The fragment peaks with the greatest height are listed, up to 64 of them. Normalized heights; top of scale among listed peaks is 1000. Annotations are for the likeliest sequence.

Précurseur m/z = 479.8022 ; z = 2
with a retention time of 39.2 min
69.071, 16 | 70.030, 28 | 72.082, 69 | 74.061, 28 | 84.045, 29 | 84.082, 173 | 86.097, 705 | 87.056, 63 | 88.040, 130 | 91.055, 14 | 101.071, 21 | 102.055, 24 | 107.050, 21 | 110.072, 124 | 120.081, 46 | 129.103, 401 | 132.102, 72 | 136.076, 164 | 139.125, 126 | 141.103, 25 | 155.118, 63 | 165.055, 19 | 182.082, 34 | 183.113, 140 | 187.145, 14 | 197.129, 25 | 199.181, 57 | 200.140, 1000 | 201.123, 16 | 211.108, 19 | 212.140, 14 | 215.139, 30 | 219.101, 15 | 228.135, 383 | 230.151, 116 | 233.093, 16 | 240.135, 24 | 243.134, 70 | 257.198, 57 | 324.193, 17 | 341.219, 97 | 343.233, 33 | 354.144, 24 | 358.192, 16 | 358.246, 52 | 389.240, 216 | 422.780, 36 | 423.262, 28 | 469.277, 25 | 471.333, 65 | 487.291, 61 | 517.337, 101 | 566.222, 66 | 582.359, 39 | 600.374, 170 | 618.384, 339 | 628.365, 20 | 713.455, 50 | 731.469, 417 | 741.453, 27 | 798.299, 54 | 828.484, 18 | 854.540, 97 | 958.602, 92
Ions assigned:
- y1, 132.102
- y3, 389.240
- y4, 517.337
- y5, 618.384
- y6, 731.469
- y7^2, 422.780
- b2, 228.135
- b3, 341.219
- y2-H2O, 243.134
- y5-H2O, 600.374
- y6-H2O, 713.455
- b2-NH3, 211.108
- b3-NH3, 324.193
- a1, 87.056
- a2, 200.140
- precursor, 958.602
- int. IT-CO, 187.145
- int. IT-H2O, 197.129
- int. TK-H2O, 212.140
- int. IT, 215.139
- int. TK, 230.151
- int. KK, 257.198
- int. ITK, 343.233
- int. TKK, 358.246
- int. ITKK, 471.333
- int. TKKE, 487.291
- immonium T, 74.061
- immonium E-H2O, 84.045
- immonium K-NH3, 84.082
- immonium L/I, 86.097
- immonium E, 102.055
Potential peptides:
1. NLITKKEL - firm
Modifications: none
Formula: C43H79N11O13
Theoretical neutral mass: 957.5859 Da
Error: +4.1 ppm
Intensity explained: 70%
Bond coverage: 6 of 7
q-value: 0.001
Source protein: Extracellular matrix organizing protein FRAS1 (FRAS1, Q86XX4)
Residues: 2460-2467
Precursor neutral mass: 957.590 Da
Residues the ladder does not order: K6-E7

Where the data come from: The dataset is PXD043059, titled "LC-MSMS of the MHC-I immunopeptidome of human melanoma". The biological material was derived from Homo sapiens. Recorded for this sample: extract: MHC class I immunoprecipitated peptides. Take into account that no protease digestion was applied to these peptides. Spectra from orbitrap.